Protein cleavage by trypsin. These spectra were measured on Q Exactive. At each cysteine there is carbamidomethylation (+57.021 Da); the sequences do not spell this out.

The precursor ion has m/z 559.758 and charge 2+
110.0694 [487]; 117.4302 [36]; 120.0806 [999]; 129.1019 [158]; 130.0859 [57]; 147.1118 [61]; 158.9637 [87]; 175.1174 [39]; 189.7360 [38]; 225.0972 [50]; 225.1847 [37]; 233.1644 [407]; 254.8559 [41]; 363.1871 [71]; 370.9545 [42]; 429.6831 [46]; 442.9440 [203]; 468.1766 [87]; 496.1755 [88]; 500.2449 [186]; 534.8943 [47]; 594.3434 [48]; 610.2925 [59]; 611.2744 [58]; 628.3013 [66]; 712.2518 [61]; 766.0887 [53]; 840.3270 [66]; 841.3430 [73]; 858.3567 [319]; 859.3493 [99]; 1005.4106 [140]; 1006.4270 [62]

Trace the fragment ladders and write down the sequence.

The precursor has m/z 559.758 and charge 2+, which gives a neutral mass of 1117.501 Da.

y series, read from the C-terminus, starting from water plus a proton (19.018):
y1 147.1118: +128.0940 = K
y3 363.1871: +216.0753 = tentatively D + T, or E + S, order unknown
y4 500.2449: +137.0578 = H
y5 628.3013: +128.0564 = Q
y7 858.3567: +230.0554 = tentatively D + D
y8 1005.4106: +147.0539 = F
Gap from the last y ion to MH+: 113.10 = L/I

Reading, N- to C-terminus: LF[230.0554 Da]QH[216.0753 Da]K (unresolved stretches are given as masses). Leu and Ile weigh the same, so both are written L.

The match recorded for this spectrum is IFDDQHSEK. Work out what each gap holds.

The gap of 230.0554 is DD, calculated 230.054.
The gap of 216.0753 is SE, calculated 216.075.
Calculated mass 1117.504 Da; observed 1117.501 Da.

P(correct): 99%
Peak labels: y1 147.1118, y3 363.1871, y4 500.2449, y5 628.3013, y7 858.3567, y7^2+ 429.6831, y8 1005.4106, y1-H2O 129.1019, y1-NH3 130.0859, y5-H2O 610.2925, y5-NH3 611.2744, y7-NH3 841.3430, a2 233.1644, int(HS) 225.0972, int(DDQH) 496.1755, immonium H 110.0694, immonium F 120.0806